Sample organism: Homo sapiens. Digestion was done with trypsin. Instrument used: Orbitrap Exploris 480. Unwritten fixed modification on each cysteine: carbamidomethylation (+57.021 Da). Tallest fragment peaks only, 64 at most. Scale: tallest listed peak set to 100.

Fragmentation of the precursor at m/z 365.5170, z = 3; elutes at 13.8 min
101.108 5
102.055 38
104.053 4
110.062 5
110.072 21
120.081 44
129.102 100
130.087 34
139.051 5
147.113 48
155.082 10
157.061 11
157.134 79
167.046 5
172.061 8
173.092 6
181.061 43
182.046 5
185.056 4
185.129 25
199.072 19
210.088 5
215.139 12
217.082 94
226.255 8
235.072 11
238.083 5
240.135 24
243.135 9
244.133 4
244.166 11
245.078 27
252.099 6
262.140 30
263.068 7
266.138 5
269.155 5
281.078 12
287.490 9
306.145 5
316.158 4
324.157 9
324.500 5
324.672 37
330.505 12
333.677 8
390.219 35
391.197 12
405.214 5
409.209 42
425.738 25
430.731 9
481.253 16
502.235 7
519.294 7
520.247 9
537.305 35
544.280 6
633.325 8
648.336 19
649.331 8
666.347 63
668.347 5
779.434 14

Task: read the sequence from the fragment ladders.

In neutral form, the 3+ precursor at m/z 365.5170 has a mass of 1093.529 Da.

y series | from C-terminus | start H2O + H+ (19.018):
y1 147.113: +128.095 = K
y2 262.140: +115.027 = D
y3 409.209: +147.069 = F
y4 537.305: +128.096 = K
y5 666.347: +129.042 = E
y6 779.434: +113.087 = L/I
Taking the last y ion from MH+ leaves 315.10 = a mass that would fit E + W

From these steps alone: [315.10 Da]LEKFDK. Read L as L or I.

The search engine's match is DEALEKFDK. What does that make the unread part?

- DEA: calculated 315.107, observed 315.10
The peptide's calculated mass is 1093.529 Da.

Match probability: 99%
Ion assignments:
129.102: y1-H2O
217.082: a2
157.134: internal AL-CO
666.347: y5
147.113: y1
120.081: Imm-F
409.209: y3
102.055: Imm-E
324.672: y5-H2O++
390.219: y6++
537.305: y4
130.087: y1-NH3
262.140: y2
245.078: b2
425.738: y7++
185.129: internal AL
648.336: y5-H2O
481.253: y8-H2O++
779.434: y6
215.139: internal LE-CO
391.197: y3-H2O
243.135: internal LE
333.677: y5++
519.294: y4-H2O
405.214: internal EKF
269.155: y4++
101.108: Imm-K
244.133: y2-H2O